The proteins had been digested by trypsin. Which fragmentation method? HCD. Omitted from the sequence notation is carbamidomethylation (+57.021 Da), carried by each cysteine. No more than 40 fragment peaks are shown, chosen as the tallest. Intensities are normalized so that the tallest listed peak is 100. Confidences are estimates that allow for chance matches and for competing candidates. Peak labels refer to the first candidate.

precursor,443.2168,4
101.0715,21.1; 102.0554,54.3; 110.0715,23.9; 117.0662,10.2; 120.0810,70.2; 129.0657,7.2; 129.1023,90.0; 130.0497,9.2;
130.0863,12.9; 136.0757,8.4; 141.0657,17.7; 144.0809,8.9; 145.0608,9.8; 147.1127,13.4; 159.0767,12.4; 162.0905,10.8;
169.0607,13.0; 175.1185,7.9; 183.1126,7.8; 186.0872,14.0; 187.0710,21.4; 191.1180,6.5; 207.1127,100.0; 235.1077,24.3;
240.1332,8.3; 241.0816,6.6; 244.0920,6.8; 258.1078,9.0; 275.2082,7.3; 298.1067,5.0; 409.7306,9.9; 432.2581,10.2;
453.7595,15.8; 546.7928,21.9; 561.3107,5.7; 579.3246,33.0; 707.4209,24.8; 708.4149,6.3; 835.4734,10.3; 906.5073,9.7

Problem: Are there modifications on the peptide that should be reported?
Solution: No, there is none to report.

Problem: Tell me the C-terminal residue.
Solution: Lysine [K].

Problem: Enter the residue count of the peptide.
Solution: Peptide length = 15 residues.

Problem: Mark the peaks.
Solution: a(2) 207.1127 | y(1)-H2O 129.1023 | immonium F 120.0810 | immonium E 102.0554 | y(4) 579.3246 | y(5) 707.4209 | b(2) 235.1077 | y(9) 2+ 546.7928 | int. EG 187.0710 | immonium Q 101.0715 | y(7) 2+ 453.7595 | int. AN 186.0872 | y(1) 147.1127 | int. EG-H2O 169.0607 | y(1)-NH3 130.0863 | int. EG-CO 159.0767 | y(6) 835.4734 | y(3) 432.2581 | y(6)-NH3 2+ 409.7306 | y(7) 906.5073 | int. GEA 258.1078 | int. NE 244.0920 | y(4)-H2O 561.3107

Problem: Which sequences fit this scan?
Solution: SFANEEGEAQKFREK - secure, 99%

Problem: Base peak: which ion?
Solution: m/z 207.1127 is labelled a(2), which refers to the first 2 residues (SF), charge 1+, minus CO.

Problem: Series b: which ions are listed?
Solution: b2.

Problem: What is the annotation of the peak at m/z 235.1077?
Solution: The peak at m/z 235.1077 belongs to b(2), i.e. the first 2 residues (SF), charge 1+.